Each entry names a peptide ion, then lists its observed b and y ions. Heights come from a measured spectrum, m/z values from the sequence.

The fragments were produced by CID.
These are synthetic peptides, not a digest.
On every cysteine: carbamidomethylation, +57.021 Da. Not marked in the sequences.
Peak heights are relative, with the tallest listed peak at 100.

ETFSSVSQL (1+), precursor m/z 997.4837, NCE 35
BEGIN PEAKS
'866.389' '100' (b(8))
'620.325' '79' (y(6))
'651.298' '73' (b(6))
'767.393' '58' (y(7))
'738.330' '25' (b(7))
'533.293' '19' (y(5))
'347.193' '13' (y(3))
'552.230' '5' (b(5))
'868.441' '3' (y(8))
'446.261' '3' (y(4))
'378.166' '3' (b(3))
END PEAKS

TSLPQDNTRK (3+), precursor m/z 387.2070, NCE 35
BEGIN PEAKS
'486.267' '100' (y(8)++)
'429.725' '97' (y(7)++)
'529.783' '45' (y(9)++)
'381.199' '30' (y(6)++)
'189.087' '17' (b(2))
'259.656' '5' (y(4)++)
'507.254' '4' (b(9)++)
'302.171' '3' (b(3))
'518.305' '2' (y(4))
'317.169' '2' (y(5)++)
'303.214' '1' (y(2))
'404.262' '1' (y(3))
'147.113' '1' (y(1))
'399.224' '1' (b(4))
'633.331' '1' (y(5))
'642.309' '1' (b(6))
'527.282' '1' (b(5))
'152.111' '1' (y(2)++)
'761.390' '1' (y(6))
'756.352' '1' (b(7))
'858.443' '1' (y(7))
END PEAKS

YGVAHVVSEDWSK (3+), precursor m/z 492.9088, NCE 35
BEGIN PEAKS
'657.328' '100' (y(12)++)
'628.817' '41' (y(11)++)
'751.326' '30' (y(6))
'579.283' '26' (y(10)++)
'850.394' '14' (y(7))
'475.235' '14' (y(8)++)
'528.257' '12' (b(5))
'420.224' '12' (y(3))
'543.764' '10' (y(9)++)
'221.092' '10' (b(2))
'529.251' '9' (b(10)++)
'627.325' '7' (b(6))
'535.251' '7' (y(4))
'664.294' '6' (y(5))
'665.807' '6' (b(12)++)
'314.166' '5' (b(6)++)
'949.463' '5' (y(8))
'376.167' '4' (y(6)++)
'363.700' '4' (b(7)++)
'407.216' '4' (b(8)++)
'726.393' '3' (b(7))
'320.160' '3' (b(3))
'425.701' '3' (y(7)++)
'391.198' '3' (b(4))
'147.113' '3' (y(1))
'264.632' '2' (b(5)++)
'471.738' '2' (b(9)++)
'622.291' '2' (b(11)++)
'234.145' '2' (y(2))
'268.129' '1' (y(4)++)
'813.425' '1' (b(8))
'942.468' '1' (b(9))
'1057.495' '1' (b(10))
'1086.521' '1' (y(9))
'1157.559' '1' (y(10))
END PEAKS

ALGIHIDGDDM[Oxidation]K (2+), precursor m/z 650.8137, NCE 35
BEGIN PEAKS
'1007.479' '100' (b(10))
'946.393' '69' (y(8))
'294.148' '52' (y(2))
'809.335' '43' (y(7))
'696.250' '41' (y(6))
'605.377' '36' (b(6))
'581.224' '33' (y(5))
'892.452' '32' (b(9))
'492.293' '31' (b(5))
'720.404' '30' (b(7))
'409.175' '23' (y(3))
'446.730' '18' (b(9)++)
'1116.499' '15' (y(10))
'1154.515' '14' (b(11))
'242.150' '11' (b(3))
'530.242' '10' (y(9)++)
'577.761' '10' (b(11)++)
'615.295' '9' (y(11)++)
'355.234' '9' (b(4))
'777.425' '2' (b(8))
'1059.478' '2' (y(9))
'524.202' '2' (y(4))
'185.128' '2' (b(2))
'504.243' '1' (b(10)++)
'360.706' '1' (b(7)++)
'348.629' '1' (y(6)++)
'405.171' '1' (y(7)++)
'389.216' '1' (b(8)++)
'303.192' '1' (b(6)++)
'1229.583' '1' (y(11))
END PEAKS

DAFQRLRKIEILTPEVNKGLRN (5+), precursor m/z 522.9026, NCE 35
BEGIN PEAKS
'513.788' '100' (y(9)++)
'342.861' '56' (y(9)+++)
'564.835' '49' (b(9)++)
'564.312' '43' (y(10)++)
'685.899' '32' (b(11)++)
'620.854' '31' (y(11)++)
'792.965' '28' (b(13)++)
'459.267' '26' (y(4))
'742.441' '25' (b(12)++)
'495.296' '23' (b(12)+++)
'629.357' '22' (b(10)++)
'457.602' '19' (b(11)+++)
'400.741' '18' (y(7)++)
'604.344' '14' (b(15)+++)
'376.544' '13' (y(10)+++)
'376.893' '13' (b(9)+++)
'677.396' '13' (y(12)++)
'508.293' '7' (b(8)++)
'675.381' '6' (b(17)+++)
'906.012' '5' (b(15)++)
'587.362' '5' (y(5))
'451.933' '5' (y(12)+++)
'701.405' '5' (y(6))
'402.246' '4' (y(3))
'465.262' '4' (y(8)++)
'561.330' '4' (b(14)+++)
'800.474' '4' (y(7))
'627.374' '3' (y(16)+++)
'187.071' '3' (b(2))
'414.238' '3' (y(11)+++)
'289.162' '2' (y(2))
'351.206' '2' (y(6)++)
'419.907' '2' (b(10)+++)
'462.198' '2' (b(4))
'294.185' '2' (y(5)++)
'494.947' '2' (y(13)+++)
'618.299' '2' (b(5))
'955.547' '2' (b(16)++)
'444.246' '1' (b(7)++)
'731.383' '1' (b(6))
'230.137' '1' (y(4)++)
'334.140' '1' (b(3))
'774.781' '1' (b(20)+++)
'339.198' '1' (b(8)+++)
'929.516' '1' (y(8))
'310.510' '1' (y(8)+++)
'366.195' '1' (b(6)++)
'1026.569' '1' (y(9))
'532.642' '1' (y(14)+++)
'832.490' '1' (y(21)+++)
'862.507' '1' (y(15)++)
'841.491' '1' (b(14)++)
'267.496' '1' (y(7)+++)
'940.557' '1' (y(16)++)
'1012.568' '1' (b(17)++)
'201.627' '1' (y(3)++)
'887.485' '1' (b(7))
'997.099' '1' (y(17)++)
'1127.617' '1' (y(10))
'1139.179' '1' (y(19)++)
'196.459' '1' (y(5)+++)
'1128.664' '1' (b(9))
END PEAKS

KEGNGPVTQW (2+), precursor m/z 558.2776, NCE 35
BEGIN PEAKS
'911.458' '100' (b(9))
'682.352' '66' (b(7))
'783.400' '35' (b(8))
'205.097' '30' (y(1))
'434.203' '28' (y(3))
'456.233' '28' (b(9)++)
'429.209' '17' (b(4))
'315.166' '16' (b(3))
'258.145' '12' (b(2))
'687.346' '11' (y(6))
'333.156' '11' (y(2))
'630.325' '9' (y(5))
'486.231' '8' (b(5))
'858.410' '5' (y(8))
'533.272' '4' (y(4))
'801.389' '3' (y(7))
'583.283' '2' (b(6))
'392.203' '2' (b(8)++)
'987.453' '1' (y(9))
'292.145' '1' (b(6)++)
END PEAKS

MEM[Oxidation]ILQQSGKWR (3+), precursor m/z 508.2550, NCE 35
BEGIN PEAKS
'631.837' '100' (y(10)++)
'696.359' '51' (y(11)++)
'558.320' '36' (y(9)++)
'501.778' '23' (y(8)++)
'633.347' '20' (y(5))
'261.090' '15' (b(2))
'408.126' '10' (b(3))
'489.293' '8' (y(3))
'445.236' '8' (y(7)++)
'762.352' '7' (b(6))
'634.294' '6' (b(5))
'761.405' '4' (y(6))
'521.210' '3' (b(4))
'317.177' '2' (y(5)++)
'361.198' '2' (y(2))
'546.315' '2' (y(4))
'175.119' '1' (y(1))
'889.464' '1' (y(7))
'245.150' '1' (y(3)++)
'273.661' '1' (y(4)++)
'674.823' '1' (b(11)++)
'890.411' '1' (b(7))
'581.783' '1' (b(10)++)
'1002.548' '1' (y(8))
'1115.632' '1' (y(9))
'977.443' '1' (b(8))
'1162.559' '1' (b(10))
'1034.464' '1' (b(9))
'181.103' '1' (y(2)++)
END PEAKS

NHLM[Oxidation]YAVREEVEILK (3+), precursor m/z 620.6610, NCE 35
BEGIN PEAKS
'804.937' '100' (y(13)++)
'744.351' '62' (b(12)++)
'748.395' '37' (y(12)++)
'800.893' '25' (b(13)++)
'252.109' '21' (b(2))
'674.877' '12' (y(11)++)
'675.292' '12' (b(5))
'857.435' '12' (b(14)++)
'373.281' '11' (y(3))
'601.392' '10' (y(5))
'365.193' '9' (b(3))
'260.197' '8' (y(2))
'873.466' '7' (y(14)++)
'746.329' '6' (b(6))
'508.293' '6' (y(8)++)
'730.435' '6' (y(6))
'501.253' '5' (b(8)++)
'512.229' '5' (b(4))
'859.477' '4' (y(7))
'679.830' '4' (b(11)++)
'502.324' '3' (y(4))
'845.397' '2' (b(7))
'565.774' '2' (b(9)++)
'183.100' '2' (b(3)++)
'301.200' '1' (y(5)++)
'338.150' '1' (b(5)++)
'423.202' '1' (b(7)++)
'430.242' '1' (y(7)++)
'1015.578' '1' (y(8))
'1114.647' '1' (y(9))
'187.144' '1' (y(3)++)
'1358.652' '1' (b(11))
'1487.695' '1' (b(12))
'1130.541' '1' (b(9))
END PEAKS

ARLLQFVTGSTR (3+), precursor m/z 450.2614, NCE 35
BEGIN PEAKS
'521.268' '100' (y(5))
'414.758' '98' (b(7)++)
'465.282' '48' (b(8)++)
'420.220' '47' (y(4))
'261.138' '18' (y(5)++)
'365.224' '12' (b(6)++)
'729.441' '12' (b(6))
'828.509' '9' (b(7))
'310.672' '8' (y(6)++)
'291.690' '7' (b(5)++)
'363.199' '7' (y(3))
'582.372' '6' (b(5))
'384.206' '5' (y(7)++)
'620.336' '4' (y(6))
'493.793' '4' (b(9)++)
'767.405' '3' (y(7))
'276.167' '2' (y(2))
'537.309' '2' (b(10)++)
'228.146' '2' (b(2))
'454.314' '1' (b(4))
'227.660' '1' (b(4)++)
'175.119' '1' (y(1))
'587.833' '1' (b(11)++)
'341.230' '1' (b(3))
'561.319' '1' (y(10)++)
'171.118' '1' (b(3)++)
'639.370' '1' (y(11)++)
'895.463' '1' (y(8))
END PEAKS

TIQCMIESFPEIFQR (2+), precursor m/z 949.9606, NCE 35
BEGIN PEAKS
'789.425' '100' (y(6))
'1023.526' '33' (y(8))
'1152.568' '32' (y(9))
'936.494' '31' (y(7))
'450.246' '26' (y(3))
'1110.496' '20' (b(9))
'1449.675' '15' (b(12))
'963.427' '14' (b(8))
'842.895' '14' (y(13)++)
'1265.652' '13' (y(10))
'876.395' '10' (b(7))
'747.353' '9' (b(6))
'1556.724' '6' (y(12))
'563.330' '6' (y(4))
'1396.693' '4' (y(11))
'1724.802' '4' (b(14))
'634.269' '3' (b(5))
'1596.744' '3' (b(13))
'692.373' '2' (y(5))
'303.178' '2' (y(2))
'1336.591' '2' (b(11))
'899.437' '1' (y(14)++)
'778.865' '1' (y(12)++)
'503.228' '1' (b(4))
'1207.549' '1' (b(10))
'343.198' '1' (b(3))
'633.330' '1' (y(10)++)
'698.850' '1' (y(11)++)
'1684.782' '1' (y(13))
'512.267' '1' (y(8)++)
END PEAKS

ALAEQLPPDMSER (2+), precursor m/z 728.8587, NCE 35
BEGIN PEAKS
'831.367' '100' (y(7))
'626.351' '55' (b(6))
'944.451' '10' (y(8))
'513.267' '6' (b(5))
'636.798' '3' (y(11)++)
'1072.509' '3' (y(9))
'522.234' '3' (y(4))
'391.194' '2' (y(3))
'1066.524' '2' (b(10))
'935.483' '2' (b(9))
'385.208' '2' (b(4))
'637.261' '1' (y(5))
'601.280' '1' (y(10)++)
'734.314' '1' (y(6))
'693.340' '1' (y(12)++)
'1282.598' '1' (b(12))
'1201.552' '1' (y(10))
'416.187' '1' (y(7)++)
'1153.556' '1' (b(11))
'1272.589' '1' (y(11))
'256.166' '1' (b(3))
'820.456' '1' (b(8))
'304.162' '1' (y(2))
'536.758' '1' (y(9)++)
'472.729' '1' (y(8)++)
END PEAKS

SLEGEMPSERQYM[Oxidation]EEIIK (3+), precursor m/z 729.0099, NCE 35
BEGIN PEAKS
'992.953' '100' (y(16)++)
'928.432' '51' (y(15)++)
'769.880' '39' (y(12)++)
'835.400' '23' (y(13)++)
'899.921' '8' (y(14)++)
'721.353' '7' (y(11)++)
'647.271' '6' (b(6))
'622.782' '5' (b(11)++)
'1019.958' '4' (b(17)++)
'831.355' '3' (b(8))
'677.837' '3' (y(10)++)
'516.230' '3' (b(5))
'778.401' '3' (y(6))
'613.316' '3' (y(9)++)
'631.366' '3' (y(5))
'842.353' '2' (b(14)++)
'471.236' '2' (y(7)++)
'330.166' '2' (b(3))
'558.753' '2' (b(10)++)
'502.324' '2' (y(4))
'1244.558' '2' (b(11))
'777.832' '2' (b(13)++)
'963.416' '2' (b(16)++)
'906.874' '1' (b(15)++)
'373.281' '1' (y(3))
'316.187' '1' (y(5)++)
'260.197' '1' (y(2))
'1116.499' '1' (b(10))
'387.187' '1' (b(4))
'535.265' '1' (y(8)++)
'1407.621' '1' (b(12))
'1225.625' '1' (y(9))
'1354.667' '1' (y(10))
END PEAKS

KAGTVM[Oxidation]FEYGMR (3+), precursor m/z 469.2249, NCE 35
BEGIN PEAKS
'526.244' '100' (y(4))
'440.715' '90' (b(8)++)
'457.277' '48' (b(5))
'302.660' '43' (b(6)++)
'363.181' '41' (y(3))
'802.355' '39' (y(6))
'604.312' '28' (b(6))
'401.681' '26' (y(6)++)
'522.247' '24' (b(9)++)
'655.287' '19' (y(5))
'263.626' '11' (y(4)++)
'376.194' '11' (b(7)++)
'751.381' '7' (b(7))
'880.423' '5' (b(8))
'306.159' '5' (y(2))
'639.286' '5' (y(11)++)
'175.119' '4' (y(1))
'524.733' '4' (y(8)++)
'358.208' '4' (b(4))
'550.758' '3' (b(10)++)
'328.147' '3' (y(5)++)
'229.142' '2' (b(5)++)
'616.278' '2' (b(11)++)
'475.199' '2' (y(7)++)
'257.161' '2' (b(3))
'200.139' '2' (b(2))
'575.257' '1' (y(9)++)
'182.094' '1' (y(3)++)
'603.768' '1' (y(10)++)
'1100.508' '1' (b(10))
'949.391' '1' (y(7))
'129.084' '1' (b(3)++)
'1048.459' '1' (y(8))
END PEAKS